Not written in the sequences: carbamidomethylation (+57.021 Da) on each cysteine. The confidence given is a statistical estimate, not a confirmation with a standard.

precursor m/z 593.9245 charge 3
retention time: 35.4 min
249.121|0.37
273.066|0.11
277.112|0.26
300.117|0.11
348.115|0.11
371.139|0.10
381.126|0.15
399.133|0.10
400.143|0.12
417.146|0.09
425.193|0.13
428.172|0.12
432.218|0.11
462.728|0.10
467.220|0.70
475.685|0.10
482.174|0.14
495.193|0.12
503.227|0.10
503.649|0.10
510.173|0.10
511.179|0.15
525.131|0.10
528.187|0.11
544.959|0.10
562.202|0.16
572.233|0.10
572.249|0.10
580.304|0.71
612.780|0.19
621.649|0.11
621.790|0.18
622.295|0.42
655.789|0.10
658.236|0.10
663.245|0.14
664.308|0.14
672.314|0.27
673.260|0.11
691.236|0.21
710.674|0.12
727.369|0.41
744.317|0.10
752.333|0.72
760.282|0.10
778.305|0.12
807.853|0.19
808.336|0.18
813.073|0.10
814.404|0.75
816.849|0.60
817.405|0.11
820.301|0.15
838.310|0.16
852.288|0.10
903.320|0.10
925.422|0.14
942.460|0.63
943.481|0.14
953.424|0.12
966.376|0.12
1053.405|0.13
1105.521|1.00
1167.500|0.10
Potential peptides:
  FECTHYQSFLEYR (99%)
Mods: only the fixed ones
Molecular formula: C81H110N20O24S
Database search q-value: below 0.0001
Residues whose order the peaks leave open: E11-R13
Explained peaks:
* 1105.521 = y8
* 814.404 = y6
* 752.333 = y11 2+
* 580.304 = y4
* 467.220 = y3
* 942.460 = y7
* 816.849 = y12 2+
* 727.369 = y5
* 249.121 = a2
* 672.314 = y10 2+
* 277.112 = b2
* 612.780 = y9-H2O 2+
* 807.853 = y12-H2O 2+
* 621.790 = y9 2+
* 808.336 = y12-NH3 2+
* 562.202 = int(CTHY)
* 838.310 = b6
* 820.301 = b6-H2O
* 925.422 = y7-NH3
* 1053.405 = b8
* 966.376 = b7
* 462.728 = y7-H2O 2+

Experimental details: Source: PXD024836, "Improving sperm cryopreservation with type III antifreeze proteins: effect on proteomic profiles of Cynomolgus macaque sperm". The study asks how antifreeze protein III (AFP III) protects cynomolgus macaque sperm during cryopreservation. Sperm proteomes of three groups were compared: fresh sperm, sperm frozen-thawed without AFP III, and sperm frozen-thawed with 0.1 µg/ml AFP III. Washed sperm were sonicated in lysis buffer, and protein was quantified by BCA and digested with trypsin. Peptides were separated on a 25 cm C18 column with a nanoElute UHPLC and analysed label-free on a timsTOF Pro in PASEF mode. Recorded for this sample: organism: Macaca fascicularis; material: sperm. The proteins had been digested by trypsin. Mass spectrometer used: timsTOF Pro.